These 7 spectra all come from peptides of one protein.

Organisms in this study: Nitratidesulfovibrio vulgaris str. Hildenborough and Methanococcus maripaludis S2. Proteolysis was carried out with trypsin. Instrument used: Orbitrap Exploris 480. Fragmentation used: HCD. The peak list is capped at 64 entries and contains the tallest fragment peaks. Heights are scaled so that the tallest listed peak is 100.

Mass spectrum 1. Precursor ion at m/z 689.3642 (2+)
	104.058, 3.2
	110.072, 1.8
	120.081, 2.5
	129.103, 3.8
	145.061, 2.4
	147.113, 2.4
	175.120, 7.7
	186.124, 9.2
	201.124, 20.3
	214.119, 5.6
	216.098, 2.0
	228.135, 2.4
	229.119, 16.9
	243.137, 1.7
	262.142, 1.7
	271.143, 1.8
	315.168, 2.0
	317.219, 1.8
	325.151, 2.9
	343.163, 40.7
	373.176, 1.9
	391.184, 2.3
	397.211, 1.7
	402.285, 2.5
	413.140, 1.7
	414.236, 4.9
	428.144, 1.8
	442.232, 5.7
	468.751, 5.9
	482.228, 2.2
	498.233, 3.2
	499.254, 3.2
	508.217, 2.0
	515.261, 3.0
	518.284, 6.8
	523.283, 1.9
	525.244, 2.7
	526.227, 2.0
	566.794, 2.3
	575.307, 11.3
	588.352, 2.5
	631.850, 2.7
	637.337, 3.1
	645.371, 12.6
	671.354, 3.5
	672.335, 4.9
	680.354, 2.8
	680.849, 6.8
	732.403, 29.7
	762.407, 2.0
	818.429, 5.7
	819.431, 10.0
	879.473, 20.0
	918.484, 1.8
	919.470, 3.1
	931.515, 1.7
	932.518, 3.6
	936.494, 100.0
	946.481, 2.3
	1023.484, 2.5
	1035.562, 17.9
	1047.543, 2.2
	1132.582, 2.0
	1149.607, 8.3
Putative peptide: DLNVGFSGGEVKR 99%
Interpreted peaks: {"120.08": "immonium F", "145.06": "SG internal", "175.12": "y1", "186.12": "NV-CO internal", "201.12": "a2", "214.12": "NV internal", "228.14": "LN internal", "229.12": "b2", "271.14": "NVG internal", "315.17": "a3", "325.15": "b3-H2O", "343.16": "b3", "402.29": "y3", "414.24": "a4", "442.23": "b4", "468.75": "y9^2+", "482.23": "b5-NH3", "499.25": "b5", "518.28": "y10^2+", "566.79": "y11-NH3^2+", "575.31": "y11^2+", "588.35": "y5", "631.85": "y12^2+", "645.37": "y6", "680.35": "parent-H2O^2+", "680.85": "parent-NH3^2+", "732.40": "y7", "879.47": "y8", "918.48": "y9-H2O", "919.47": "y9-NH3", "936.49": "y9", "1035.56": "y10", "1132.58": "y11-NH3", "1149.61": "y11"}

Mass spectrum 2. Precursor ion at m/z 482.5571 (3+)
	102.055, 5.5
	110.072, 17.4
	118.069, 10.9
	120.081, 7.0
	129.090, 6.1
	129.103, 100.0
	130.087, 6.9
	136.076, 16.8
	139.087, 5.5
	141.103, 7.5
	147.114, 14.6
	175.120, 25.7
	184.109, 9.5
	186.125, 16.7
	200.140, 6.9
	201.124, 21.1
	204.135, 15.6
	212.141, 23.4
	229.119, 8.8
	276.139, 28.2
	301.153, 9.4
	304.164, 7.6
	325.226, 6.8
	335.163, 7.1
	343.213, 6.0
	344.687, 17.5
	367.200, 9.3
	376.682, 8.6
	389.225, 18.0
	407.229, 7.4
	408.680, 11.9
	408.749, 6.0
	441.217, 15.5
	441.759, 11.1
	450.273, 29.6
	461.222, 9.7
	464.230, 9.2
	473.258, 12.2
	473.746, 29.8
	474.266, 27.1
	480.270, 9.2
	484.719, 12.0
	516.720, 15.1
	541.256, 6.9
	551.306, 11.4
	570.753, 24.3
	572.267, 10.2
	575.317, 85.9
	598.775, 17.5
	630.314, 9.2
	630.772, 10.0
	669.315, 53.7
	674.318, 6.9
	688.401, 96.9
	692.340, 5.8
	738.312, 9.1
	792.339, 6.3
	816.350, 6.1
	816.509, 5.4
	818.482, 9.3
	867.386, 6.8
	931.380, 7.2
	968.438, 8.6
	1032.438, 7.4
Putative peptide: GKDITDM[+15.9949]PMHER 99%
Interpreted peaks: {"102.06": "immonium E", "110.07": "immonium H", "175.12": "y1", "186.13": "b2", "301.15": "b3", "304.16": "y2", "335.16": "y5^2+", "376.68": "y6-CH4SO^2+", "408.68": "y6^2+", "441.22": "y3", "461.22": "parent-CH4SO^3+", "484.72": "y8-CH4SO^2+", "516.72": "y8^2+", "572.27": "y4", "598.78": "y10-CH4SO^2+", "630.31": "b6", "630.77": "y10^2+", "669.32": "y5", "816.35": "y6", "867.39": "y7-CH4SO", "931.38": "y7", "968.44": "y8-CH4SO", "1032.44": "y8"}

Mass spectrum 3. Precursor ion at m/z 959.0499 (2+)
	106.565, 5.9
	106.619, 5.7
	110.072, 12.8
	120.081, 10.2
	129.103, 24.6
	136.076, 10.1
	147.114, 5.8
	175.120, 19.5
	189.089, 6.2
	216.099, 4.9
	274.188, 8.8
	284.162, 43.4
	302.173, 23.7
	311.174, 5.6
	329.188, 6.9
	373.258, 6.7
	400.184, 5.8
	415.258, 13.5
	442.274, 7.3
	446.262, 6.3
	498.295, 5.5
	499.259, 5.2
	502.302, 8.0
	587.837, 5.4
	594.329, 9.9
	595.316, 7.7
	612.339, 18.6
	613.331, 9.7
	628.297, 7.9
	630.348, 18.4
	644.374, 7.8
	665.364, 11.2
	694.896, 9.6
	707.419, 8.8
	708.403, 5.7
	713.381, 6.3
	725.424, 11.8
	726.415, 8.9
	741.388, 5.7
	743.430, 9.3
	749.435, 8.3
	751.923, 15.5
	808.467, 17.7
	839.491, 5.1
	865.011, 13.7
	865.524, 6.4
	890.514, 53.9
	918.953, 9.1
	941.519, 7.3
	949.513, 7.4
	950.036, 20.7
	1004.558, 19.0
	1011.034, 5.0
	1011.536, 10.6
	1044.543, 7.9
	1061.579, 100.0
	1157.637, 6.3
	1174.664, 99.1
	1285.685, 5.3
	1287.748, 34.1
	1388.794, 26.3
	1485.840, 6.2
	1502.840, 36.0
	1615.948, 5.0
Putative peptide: STLLNTILGNPKYEVVR 99%
Interpreted peaks: {"136.08": "immonium Y", "175.12": "y1", "189.09": "b2", "216.10": "NT internal", "274.19": "y2", "284.16": "b3-H2O", "302.17": "b3", "373.26": "y3", "415.26": "b4", "502.30": "y4", "587.84": "y10^2+", "612.34": "b6-H2O", "630.35": "b6", "644.37": "y11^2+", "665.36": "y5", "694.90": "y12^2+", "708.40": "b13^2+", "725.42": "b7-H2O", "726.42": "b7-NH3", "743.43": "b7", "751.92": "y13^2+", "808.47": "y14^2+", "839.49": "b8-NH3", "865.01": "y15^2+", "890.51": "y7", "950.04": "parent-H2O^2+", "1004.56": "y8", "1044.54": "y9-NH3", "1061.58": "y9", "1157.64": "y10-NH3", "1174.66": "y10", "1287.75": "y11", "1388.79": "y12", "1502.84": "y13"}

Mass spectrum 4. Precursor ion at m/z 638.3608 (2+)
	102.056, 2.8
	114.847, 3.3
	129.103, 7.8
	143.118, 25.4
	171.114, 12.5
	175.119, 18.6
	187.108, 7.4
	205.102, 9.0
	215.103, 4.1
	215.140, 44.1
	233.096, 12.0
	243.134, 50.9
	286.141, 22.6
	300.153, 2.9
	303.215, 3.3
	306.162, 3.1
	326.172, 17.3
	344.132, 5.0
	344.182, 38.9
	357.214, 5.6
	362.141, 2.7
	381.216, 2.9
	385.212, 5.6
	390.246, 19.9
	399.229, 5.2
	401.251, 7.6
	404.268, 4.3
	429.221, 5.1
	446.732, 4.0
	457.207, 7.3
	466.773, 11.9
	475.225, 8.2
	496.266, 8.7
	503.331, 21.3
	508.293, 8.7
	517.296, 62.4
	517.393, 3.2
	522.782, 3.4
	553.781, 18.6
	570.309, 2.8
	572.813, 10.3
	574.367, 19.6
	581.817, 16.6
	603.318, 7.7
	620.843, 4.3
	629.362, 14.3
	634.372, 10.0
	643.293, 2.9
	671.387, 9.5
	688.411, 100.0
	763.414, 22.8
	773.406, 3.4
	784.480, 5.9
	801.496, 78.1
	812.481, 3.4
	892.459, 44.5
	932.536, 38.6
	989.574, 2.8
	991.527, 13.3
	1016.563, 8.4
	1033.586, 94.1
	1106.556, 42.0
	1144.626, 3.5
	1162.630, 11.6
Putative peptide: LETMINAISKR 99%
Interpreted peaks: {"102.06": "immonium E", "175.12": "y1", "205.10": "TM-CO internal", "215.14": "a2", "233.10": "TM internal", "243.13": "b2", "303.22": "y2", "326.17": "b3-H2O", "344.18": "b3", "362.14": "ETM internal", "390.25": "y3", "401.25": "y7^2+", "466.77": "y8^2+", "475.23": "b4", "503.33": "y4", "508.29": "y9-H2O^2+", "517.30": "y9^2+", "572.81": "y10-H2O^2+", "574.37": "y5", "581.82": "y10^2+", "671.39": "y6-NH3", "688.41": "y6", "801.50": "y7", "932.54": "y8", "1016.56": "y9-NH3", "1033.59": "y9", "1144.63": "y10-H2O", "1162.63": "y10"}
Likely interfering peptide: AVDVEEMVTKR/2 at m/z 638.84, with b2 171.11, b3 286.14, b4 385.21, y5 634.37, b6 643.29, y6 763.41, y7 892.46, y8 991.53, y9 1106.56

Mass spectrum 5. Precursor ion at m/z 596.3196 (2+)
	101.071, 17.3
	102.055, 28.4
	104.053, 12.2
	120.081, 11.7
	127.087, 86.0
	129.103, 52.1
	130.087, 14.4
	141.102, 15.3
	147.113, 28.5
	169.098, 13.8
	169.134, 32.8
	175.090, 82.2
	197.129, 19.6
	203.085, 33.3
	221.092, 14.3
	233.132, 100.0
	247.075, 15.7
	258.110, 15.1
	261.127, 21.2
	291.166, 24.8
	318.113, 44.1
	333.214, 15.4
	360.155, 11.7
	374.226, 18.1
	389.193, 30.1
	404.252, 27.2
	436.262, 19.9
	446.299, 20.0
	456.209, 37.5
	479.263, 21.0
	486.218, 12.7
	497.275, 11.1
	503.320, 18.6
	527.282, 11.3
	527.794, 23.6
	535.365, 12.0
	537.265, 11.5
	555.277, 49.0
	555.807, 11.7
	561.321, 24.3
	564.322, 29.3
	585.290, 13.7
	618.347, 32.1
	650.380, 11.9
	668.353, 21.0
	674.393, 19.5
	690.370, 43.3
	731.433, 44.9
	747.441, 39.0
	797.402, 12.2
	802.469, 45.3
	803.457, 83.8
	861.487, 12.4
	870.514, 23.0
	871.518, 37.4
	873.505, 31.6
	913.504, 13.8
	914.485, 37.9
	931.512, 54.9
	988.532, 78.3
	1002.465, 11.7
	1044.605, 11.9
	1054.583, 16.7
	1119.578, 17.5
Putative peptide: M[+15.9949]LQIEDLSVK 99%
Interpreted peaks: {"101.07": "immonium Q", "102.06": "immonium E", "104.05": "immonium M", "129.10": "y1-H2O", "130.09": "y1-NH3", "147.11": "y1", "197.13": "b2-CH4SO", "233.13": "a2", "261.13": "b2", "333.21": "y3", "446.30": "y4", "486.22": "QIED internal", "561.32": "y5", "564.32": "parent-CH4SO^2+", "690.37": "y6", "803.46": "y7", "913.50": "y8-H2O", "914.49": "y8-NH3", "931.51": "y8", "1044.61": "y9"}

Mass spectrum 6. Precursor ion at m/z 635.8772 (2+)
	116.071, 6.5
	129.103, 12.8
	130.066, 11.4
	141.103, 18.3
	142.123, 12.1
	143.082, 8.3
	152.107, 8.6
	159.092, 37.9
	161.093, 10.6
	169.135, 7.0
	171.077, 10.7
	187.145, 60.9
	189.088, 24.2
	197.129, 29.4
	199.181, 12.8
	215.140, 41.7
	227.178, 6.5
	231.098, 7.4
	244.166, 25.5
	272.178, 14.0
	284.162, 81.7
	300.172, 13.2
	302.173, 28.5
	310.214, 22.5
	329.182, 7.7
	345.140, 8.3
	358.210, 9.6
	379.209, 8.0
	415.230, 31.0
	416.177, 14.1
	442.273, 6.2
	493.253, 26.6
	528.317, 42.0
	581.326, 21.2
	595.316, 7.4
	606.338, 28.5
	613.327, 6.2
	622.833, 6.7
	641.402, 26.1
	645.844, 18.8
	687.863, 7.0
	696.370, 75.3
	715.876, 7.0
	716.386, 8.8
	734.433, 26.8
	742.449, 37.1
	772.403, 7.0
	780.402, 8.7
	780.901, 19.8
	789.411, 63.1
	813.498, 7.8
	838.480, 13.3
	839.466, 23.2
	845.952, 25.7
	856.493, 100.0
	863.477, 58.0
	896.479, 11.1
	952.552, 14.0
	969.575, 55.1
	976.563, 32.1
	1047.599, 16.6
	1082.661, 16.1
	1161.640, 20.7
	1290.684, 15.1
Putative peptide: STLLNTILGNPK 99%
Interpreted peaks: {"129.10": "y1-H2O", "161.09": "a2", "171.08": "b2-H2O", "189.09": "b2", "244.17": "y2", "284.16": "b3-H2O", "302.17": "b3", "329.18": "LNT internal", "358.21": "y3", "415.23": "y4", "528.32": "y5", "613.33": "b6-NH3", "641.40": "y6", "742.45": "y7", "838.48": "y8-H2O", "839.47": "y8-NH3", "856.49": "y8", "952.55": "y9-NH3", "969.58": "y9", "1082.66": "y10"}
Likely interfering peptide: LTLWTENAIEKINGRF/3 at m/z 635.68, with b2 215.14, y3 379.21, y4 493.25, y5 606.34, y6 734.43, y7 863.48, y8 976.56, y9 1047.60, y10 1161.64, y11 1290.68

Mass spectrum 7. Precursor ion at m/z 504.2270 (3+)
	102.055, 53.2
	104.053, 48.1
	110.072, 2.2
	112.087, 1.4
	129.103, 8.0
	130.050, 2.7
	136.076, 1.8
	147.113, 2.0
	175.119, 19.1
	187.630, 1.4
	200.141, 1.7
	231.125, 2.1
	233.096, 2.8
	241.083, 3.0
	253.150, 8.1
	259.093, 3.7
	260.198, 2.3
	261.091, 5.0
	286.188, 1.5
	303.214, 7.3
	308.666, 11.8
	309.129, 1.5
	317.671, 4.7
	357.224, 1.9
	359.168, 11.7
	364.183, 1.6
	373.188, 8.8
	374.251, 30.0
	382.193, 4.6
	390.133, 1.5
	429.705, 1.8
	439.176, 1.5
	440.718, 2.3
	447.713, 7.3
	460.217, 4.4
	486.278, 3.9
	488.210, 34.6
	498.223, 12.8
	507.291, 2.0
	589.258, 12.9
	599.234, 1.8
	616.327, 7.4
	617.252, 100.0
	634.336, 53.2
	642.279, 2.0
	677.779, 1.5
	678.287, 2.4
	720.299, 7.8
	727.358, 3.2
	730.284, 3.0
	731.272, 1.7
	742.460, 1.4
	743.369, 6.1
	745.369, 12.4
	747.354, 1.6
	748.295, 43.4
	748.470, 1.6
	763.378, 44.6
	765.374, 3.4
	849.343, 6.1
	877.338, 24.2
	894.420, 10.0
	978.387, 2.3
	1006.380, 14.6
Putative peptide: RSDEEMEEMAKR 99%
Interpreted peaks: {"102.06": "immonium E", "104.05": "immonium M", "112.09": "immonium R-NH3", "175.12": "y1", "187.63": "y3^2+", "200.14": "AK internal", "233.10": "EM-CO internal", "241.08": "EE-H2O internal", "253.15": "y4^2+", "259.09": "EE internal", "261.09": "EM internal", "286.19": "y2-NH3", "303.21": "y2", "308.67": "y5-H2O^2+", "309.13": "b5^2+", "317.67": "y5^2+", "357.22": "y3-NH3", "359.17": "b3", "373.19": "y6-H2O^2+", "374.25": "y3", "382.19": "y6^2+", "390.13": "EEM internal", "439.18": "b7^2+", "447.71": "y7^2+", "460.22": "a4", "488.21": "b4", "498.22": "parent-H2O^3+", "589.26": "a5", "616.33": "y5-H2O", "617.25": "b5", "634.34": "y5", "720.30": "a6", "730.28": "b6-H2O", "731.27": "b6-NH3", "745.37": "y6-H2O", "748.30": "b6", "763.38": "y6", "849.34": "a7", "877.34": "b7", "894.42": "y7", "978.39": "a8", "1006.38": "b8"}

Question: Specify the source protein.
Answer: ABC transporter ATP-binding protein (MMP1168, Q6LY25, Methanococcus maripaludis).

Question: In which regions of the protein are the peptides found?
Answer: MLQIEDLSVK (1-10), STLLNTILGNPK (41-52), STLLNTILGNPKYEVVR (41-57), GKDITDMPMHER (64-75), LETMINAISKR (95-105), RSDEEMEEMAKR (105-116), DLNVGFSGGEVKR (126-138).

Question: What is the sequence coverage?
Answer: The protein has 248 residues and they cover 74 of them (30%).